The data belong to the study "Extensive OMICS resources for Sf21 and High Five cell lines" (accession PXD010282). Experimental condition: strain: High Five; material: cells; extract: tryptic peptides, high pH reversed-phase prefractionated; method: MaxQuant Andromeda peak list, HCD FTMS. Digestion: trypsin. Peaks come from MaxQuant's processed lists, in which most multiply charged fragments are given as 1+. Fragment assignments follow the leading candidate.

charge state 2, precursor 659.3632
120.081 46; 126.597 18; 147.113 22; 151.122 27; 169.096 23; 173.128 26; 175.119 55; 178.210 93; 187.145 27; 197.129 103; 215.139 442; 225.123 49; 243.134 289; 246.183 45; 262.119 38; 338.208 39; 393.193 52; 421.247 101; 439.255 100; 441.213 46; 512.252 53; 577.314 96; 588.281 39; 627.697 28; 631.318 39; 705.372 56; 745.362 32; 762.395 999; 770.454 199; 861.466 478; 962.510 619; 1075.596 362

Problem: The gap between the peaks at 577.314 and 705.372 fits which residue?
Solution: The spacing of 128.058 matches glutamine (Q), whose residue mass is 128.059.

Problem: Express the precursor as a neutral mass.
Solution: That works out to 1316.712 Da: (m/z − 1.00728) × 2.

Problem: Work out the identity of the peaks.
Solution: 175.119 y1 +R, 393.193 y3 +SM, 577.314 y5 +AI, 705.372 y6 +Q, 762.395 y7 +G, 861.466 y8 +V, 962.510 y9 +T, 1075.596 y10 +L, 243.134 b2 +EI, 745.362 y7-NH3, 225.123 b2-H2O, 338.208 b3-H2O, 439.255 b4-H2O, 215.139 a2

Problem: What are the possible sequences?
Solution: EILTVGQAISMR (99%)

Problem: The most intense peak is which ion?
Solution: The ion y7 accounts for m/z 762.395: the last 7 residues (GQAISMR), charge 1+.